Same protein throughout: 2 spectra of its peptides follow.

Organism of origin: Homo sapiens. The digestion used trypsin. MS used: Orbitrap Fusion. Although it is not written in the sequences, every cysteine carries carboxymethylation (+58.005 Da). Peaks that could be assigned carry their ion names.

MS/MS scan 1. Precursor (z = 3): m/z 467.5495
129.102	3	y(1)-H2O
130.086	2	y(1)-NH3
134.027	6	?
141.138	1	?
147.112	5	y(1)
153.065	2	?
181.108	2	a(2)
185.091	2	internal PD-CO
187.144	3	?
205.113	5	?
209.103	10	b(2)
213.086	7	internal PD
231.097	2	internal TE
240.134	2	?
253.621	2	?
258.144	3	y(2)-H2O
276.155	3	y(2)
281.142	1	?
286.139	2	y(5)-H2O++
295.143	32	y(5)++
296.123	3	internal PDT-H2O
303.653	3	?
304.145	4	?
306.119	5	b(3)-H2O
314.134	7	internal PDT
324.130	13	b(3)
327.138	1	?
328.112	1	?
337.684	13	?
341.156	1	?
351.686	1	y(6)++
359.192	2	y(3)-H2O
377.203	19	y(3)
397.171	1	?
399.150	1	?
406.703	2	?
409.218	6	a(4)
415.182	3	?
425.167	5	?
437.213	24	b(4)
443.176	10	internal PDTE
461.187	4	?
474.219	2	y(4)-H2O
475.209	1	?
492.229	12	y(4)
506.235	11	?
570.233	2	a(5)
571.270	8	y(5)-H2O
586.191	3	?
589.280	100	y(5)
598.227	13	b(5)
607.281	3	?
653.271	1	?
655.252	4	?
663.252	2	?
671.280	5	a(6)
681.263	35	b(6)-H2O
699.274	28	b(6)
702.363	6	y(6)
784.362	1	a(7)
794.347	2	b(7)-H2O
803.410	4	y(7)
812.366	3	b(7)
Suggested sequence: HADICTLPDTEK
Certainty: 0.99
Not ruled out: n/a

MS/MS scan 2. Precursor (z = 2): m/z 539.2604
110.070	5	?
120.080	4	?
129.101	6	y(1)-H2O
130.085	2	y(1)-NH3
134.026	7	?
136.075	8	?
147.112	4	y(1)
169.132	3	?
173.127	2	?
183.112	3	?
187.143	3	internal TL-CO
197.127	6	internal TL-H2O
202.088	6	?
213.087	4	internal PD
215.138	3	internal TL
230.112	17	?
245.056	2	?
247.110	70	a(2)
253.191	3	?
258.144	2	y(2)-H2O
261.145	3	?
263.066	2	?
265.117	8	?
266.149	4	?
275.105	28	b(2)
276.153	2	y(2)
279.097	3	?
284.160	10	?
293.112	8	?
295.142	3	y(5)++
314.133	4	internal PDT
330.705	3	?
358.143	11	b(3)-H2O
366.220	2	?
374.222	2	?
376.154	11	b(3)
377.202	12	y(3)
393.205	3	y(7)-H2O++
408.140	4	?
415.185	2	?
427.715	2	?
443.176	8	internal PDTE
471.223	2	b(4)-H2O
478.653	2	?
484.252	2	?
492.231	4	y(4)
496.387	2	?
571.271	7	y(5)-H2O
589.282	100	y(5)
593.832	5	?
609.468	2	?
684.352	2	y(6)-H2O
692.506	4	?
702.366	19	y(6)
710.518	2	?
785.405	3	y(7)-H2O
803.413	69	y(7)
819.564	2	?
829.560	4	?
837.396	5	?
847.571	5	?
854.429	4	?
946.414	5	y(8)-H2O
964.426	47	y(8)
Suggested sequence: ICTLPDTEK
Certainty: 0.99
Not ruled out: n/a

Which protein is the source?
Albumin (ALB, P02769, Bos taurus).

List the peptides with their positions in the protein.
HADICTLPDTEK (533-544), ICTLPDTEK (536-544).

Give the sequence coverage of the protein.
That is 12 of 607 residues, so 2%.